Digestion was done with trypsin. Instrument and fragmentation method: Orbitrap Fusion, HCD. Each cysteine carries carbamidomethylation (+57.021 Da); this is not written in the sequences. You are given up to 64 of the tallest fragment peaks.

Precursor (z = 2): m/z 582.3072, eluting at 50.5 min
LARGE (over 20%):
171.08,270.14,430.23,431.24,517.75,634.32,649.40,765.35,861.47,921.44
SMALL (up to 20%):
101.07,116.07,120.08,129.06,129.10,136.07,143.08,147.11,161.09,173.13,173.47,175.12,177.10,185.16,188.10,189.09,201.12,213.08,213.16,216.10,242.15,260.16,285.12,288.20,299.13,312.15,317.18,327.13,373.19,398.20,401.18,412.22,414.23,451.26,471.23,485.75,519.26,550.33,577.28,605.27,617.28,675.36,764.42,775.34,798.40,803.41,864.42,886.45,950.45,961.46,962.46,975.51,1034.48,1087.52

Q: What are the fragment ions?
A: y1 175.12, y2 288.20, y3 451.26, y4 550.33, y5 649.40, y6 764.42, y7 861.47, y7++ 431.24, y8 975.51, b2 189.09, b2-H2O 171.08, b3-H2O 285.12, a2 161.09, PDV internal 312.15, NPD internal 327.13, imm(Y) 136.07

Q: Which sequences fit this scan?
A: STNPDVVYLR, 99%